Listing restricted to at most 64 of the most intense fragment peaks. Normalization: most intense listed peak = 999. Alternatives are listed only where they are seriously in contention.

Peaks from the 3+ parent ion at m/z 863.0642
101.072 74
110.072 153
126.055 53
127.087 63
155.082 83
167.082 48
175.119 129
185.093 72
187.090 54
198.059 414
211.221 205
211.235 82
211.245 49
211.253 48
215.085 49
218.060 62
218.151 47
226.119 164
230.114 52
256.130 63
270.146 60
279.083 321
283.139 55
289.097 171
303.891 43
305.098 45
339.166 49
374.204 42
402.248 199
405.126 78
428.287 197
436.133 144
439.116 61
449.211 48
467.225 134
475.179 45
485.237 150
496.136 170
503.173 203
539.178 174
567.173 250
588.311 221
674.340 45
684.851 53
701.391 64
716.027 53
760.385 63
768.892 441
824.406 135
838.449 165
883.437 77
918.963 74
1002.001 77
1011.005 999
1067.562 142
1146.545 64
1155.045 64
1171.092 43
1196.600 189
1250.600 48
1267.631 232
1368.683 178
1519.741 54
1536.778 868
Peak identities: y1 = 175.119, y3 = 402.248, y5 = 588.311, y6 = 701.391, y7 = 838.449, y9 = 1067.562, y10 = 1196.600, y11 = 1267.631, y12 = 1368.683, y12²⁺ = 684.851, y14 = 1536.778, y14²⁺ = 768.892, y16²⁺ = 883.437, y17²⁺ = 918.963, y19²⁺ = 1011.005, y22²⁺ = 1155.045, b2 = 279.083, b3 = 439.116, b4 = 496.136, b5 = 567.173, y11-NH3 = 1250.600, y14-NH3 = 1519.741, y14-NH3²⁺ = 760.385, y15-NH3²⁺ = 824.406, y19-H2O²⁺ = 1002.001, y22-NH3²⁺ = 1146.545, b2-CH4SO = 215.085, b5-CH4SO = 503.173, a5 = 539.178, PS-H2O internal = 167.082, PS internal = 185.093, C[Carbamidomethyl]G internal = 218.060, QP internal = 226.119, TQ internal = 230.114, APS internal = 256.130, PAT internal = 270.146, C[Carbamidomethyl]GA internal = 289.097, PSATQ internal = 485.237, Q immonium = 101.072, H immonium = 110.072
Proposed sequence: M[Oxidation]MC[Carbamidomethyl]GAPSATQPATAETQHIADQVR
Confidence: 0.60
Next best: MM[Oxidation]C[Carbamidomethyl]GAPSATQPATAETQHIADQVR (prob. 0.40)
Positional isomers that this scan does not fully resolve.
Source protein: Cystatin-B (CSTB, P04080) | Protein positions: 1-24 | Protein's organism: Homo sapiens

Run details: The sample under study is from Homo sapiens. Sample details: material: stimulated saliva; extract: LysC and trypsin digest; method: nano-LC C18 reversed phase, Q Exactive HF, top12 DDA HCD. Protease used: trypsin. Which fragmentation method? HCD.